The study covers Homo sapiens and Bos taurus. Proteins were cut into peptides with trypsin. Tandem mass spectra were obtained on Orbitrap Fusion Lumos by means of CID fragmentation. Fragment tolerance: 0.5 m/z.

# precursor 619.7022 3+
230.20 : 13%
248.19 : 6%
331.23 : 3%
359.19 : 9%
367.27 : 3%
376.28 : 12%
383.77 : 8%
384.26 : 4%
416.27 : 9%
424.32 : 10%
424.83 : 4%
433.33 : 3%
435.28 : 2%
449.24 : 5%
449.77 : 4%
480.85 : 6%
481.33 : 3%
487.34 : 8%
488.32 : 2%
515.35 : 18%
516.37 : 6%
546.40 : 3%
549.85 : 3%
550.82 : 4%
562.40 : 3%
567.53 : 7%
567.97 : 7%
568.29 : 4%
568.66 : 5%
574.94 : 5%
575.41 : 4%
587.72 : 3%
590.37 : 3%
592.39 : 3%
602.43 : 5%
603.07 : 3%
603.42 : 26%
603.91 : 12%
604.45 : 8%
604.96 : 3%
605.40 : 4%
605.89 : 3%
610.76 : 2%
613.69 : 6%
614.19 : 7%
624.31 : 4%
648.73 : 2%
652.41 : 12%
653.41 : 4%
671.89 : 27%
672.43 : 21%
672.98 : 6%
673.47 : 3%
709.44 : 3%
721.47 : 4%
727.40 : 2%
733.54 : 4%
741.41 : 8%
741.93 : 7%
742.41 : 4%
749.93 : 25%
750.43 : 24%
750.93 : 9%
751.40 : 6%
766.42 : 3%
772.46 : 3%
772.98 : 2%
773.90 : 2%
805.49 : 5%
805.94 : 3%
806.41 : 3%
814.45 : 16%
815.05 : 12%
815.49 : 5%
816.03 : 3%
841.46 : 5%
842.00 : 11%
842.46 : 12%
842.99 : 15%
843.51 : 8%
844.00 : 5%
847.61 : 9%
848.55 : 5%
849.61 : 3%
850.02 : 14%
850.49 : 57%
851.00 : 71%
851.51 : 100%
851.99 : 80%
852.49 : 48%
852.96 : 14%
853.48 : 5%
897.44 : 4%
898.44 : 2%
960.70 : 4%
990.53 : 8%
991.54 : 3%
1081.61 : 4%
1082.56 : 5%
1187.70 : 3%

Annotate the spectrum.
376.28: y1
733.54: y2
847.61: y3
424.32: y3++
960.70: y4
546.40: y5++
574.94: y6++
603.42: y7++
671.89: y8++
721.47: y9++
749.93: y10++
416.27: b2
515.35: b3
652.41: b4
709.44: b5
766.42: b6
897.44: b7
449.24: b7++
741.41: b10++
331.23: a1
487.34: a3
383.77: b6++ or y6+++
516.37: b3 isotope
653.41: b4 isotope
848.55: y3 isotope
898.44: b7 isotope

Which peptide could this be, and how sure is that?
[TMT6plex]-EGVHGGMINK[TMT6plex]K[TMT6plex] (prob. 99%)

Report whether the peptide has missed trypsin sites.
1 missed, following K10.

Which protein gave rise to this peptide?
Profilin-1 (PFN1, P02584, Bos taurus), residues 117 to 127 (other genes whose proteins hold it: 1).

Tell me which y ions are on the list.
y1, y2, y3, y4, y5, y6, y7, y8, y9 and y10.